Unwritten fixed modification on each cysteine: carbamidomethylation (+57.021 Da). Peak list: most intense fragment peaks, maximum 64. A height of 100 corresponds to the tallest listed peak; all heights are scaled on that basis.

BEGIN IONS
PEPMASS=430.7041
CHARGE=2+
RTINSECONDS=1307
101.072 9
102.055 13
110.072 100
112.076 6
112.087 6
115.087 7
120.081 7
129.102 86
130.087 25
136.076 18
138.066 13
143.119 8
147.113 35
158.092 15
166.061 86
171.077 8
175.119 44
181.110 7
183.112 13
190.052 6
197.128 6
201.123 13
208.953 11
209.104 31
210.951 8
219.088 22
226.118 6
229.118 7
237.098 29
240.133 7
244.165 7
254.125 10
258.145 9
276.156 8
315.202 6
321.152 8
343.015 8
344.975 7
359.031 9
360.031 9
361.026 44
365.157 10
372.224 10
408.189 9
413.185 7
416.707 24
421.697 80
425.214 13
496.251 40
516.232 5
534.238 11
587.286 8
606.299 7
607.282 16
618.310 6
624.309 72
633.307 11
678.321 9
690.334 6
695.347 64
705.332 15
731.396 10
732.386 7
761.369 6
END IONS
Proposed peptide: [Formyl]-HAQASYR (prob. 0.90)
Modified residues: formylation on the N-terminus; Molecular formula: C36H53N13O12; Calculated monoisotopic mass: 859.3937 Da; Bond coverage: 5 of 6; Protein: Titin (Ttn, A2ASS6); Species: Mus musculus; Precursor neutral mass: 859.394 Da; Order not fixed by the main ion series: S5-Y6
Ions assigned: 110.072 (imm H), 166.061 (b1), 421.697 (precursor-H2O²⁺), 624.309 (y5), 695.347 (y6), 175.119 (y1), 496.251 (y4), 209.104 (a2), 237.098 (b2), 219.088 (b2-H2O), 136.076 (imm Y), 607.282 (y5-NH3), 158.092 (y1-NH3), 425.214 (y3), 138.066 (a1), 365.157 (b3), 678.321 (y6-NH3), 101.072 (imm Q), 408.189 (y3-NH3), 321.152 (y2-NH3), 606.299 (y5-H2O), 112.087 (imm R-NH3)

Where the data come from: Organism of origin: Mus musculus. Digestion: trypsin.